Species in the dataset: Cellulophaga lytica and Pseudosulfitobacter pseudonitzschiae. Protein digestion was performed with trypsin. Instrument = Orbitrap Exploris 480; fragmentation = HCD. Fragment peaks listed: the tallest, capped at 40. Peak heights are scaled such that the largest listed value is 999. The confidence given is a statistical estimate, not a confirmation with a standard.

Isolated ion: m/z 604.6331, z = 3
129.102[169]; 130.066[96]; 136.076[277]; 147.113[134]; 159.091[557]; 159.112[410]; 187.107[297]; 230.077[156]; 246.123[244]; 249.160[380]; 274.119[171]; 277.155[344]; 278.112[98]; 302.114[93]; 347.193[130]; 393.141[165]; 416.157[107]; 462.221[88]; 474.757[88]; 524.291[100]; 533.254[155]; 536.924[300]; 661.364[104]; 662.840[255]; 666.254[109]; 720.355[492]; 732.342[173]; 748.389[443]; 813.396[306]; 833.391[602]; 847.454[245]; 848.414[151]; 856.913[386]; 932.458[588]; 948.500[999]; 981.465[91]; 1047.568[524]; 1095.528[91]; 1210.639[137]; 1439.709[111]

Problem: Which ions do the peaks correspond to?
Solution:
y1-H2O: 129.102
y2-NH3^2: 130.066
imm. Y: 136.076
y1: 147.113
imm. W: 159.091
a2: 159.112
b2: 187.107
internal-DN: 230.077
internal-SW-CO: 246.123
internal-SW: 274.119
internal-NY: 278.112
internal-WD: 302.114
y3: 347.193
internal-DNY: 393.141
internal-WDN: 416.157
y4: 462.221
y9^2: 474.757
y10^2: 524.291
y5: 533.254
y6: 661.364
y12^2: 662.840
y13^2: 720.355
y7: 748.389
y14^2: 813.396
b15^2: 833.391
y8: 847.454
y15^2: 856.913
y9: 948.500
y10: 1047.568
y11: 1210.639
y13: 1439.709

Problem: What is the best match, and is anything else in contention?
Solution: VSWDNYVTVSKADAEK (0.99)

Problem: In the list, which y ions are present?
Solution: y1, y3, y4, y5, y6, y7, y8, y9, y10, y11, y12, y13, y14 and y15.